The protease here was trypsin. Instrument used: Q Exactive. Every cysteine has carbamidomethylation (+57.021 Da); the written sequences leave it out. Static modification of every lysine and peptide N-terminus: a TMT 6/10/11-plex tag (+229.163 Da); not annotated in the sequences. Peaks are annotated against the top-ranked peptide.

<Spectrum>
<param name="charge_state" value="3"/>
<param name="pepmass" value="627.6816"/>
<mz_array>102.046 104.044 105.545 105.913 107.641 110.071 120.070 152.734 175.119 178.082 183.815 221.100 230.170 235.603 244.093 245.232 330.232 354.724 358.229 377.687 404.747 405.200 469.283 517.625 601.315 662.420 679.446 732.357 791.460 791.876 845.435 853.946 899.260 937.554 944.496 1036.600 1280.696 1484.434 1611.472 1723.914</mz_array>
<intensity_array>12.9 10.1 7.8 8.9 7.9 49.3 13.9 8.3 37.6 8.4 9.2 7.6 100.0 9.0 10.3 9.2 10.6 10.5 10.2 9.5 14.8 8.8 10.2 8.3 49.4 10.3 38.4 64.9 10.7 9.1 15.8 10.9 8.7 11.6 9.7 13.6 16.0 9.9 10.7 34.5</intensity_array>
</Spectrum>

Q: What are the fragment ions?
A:
175.119: y1 +R
679.446: y3 +FK
404.747: y4++ +E
1036.600: y6 +VE
358.229: b1 +Q
601.315: b3 +NE
732.357: b4 +M
845.435: b5 +I
944.496: b6 +V
662.420: y3-NH3
791.460: y4-NH3
330.232: a1
244.093: int(NE)
230.170: tag ion

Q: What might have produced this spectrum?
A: QNEMIVEEFKR (very strong, 99%)

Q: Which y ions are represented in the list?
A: y1, y3, y4 and y6.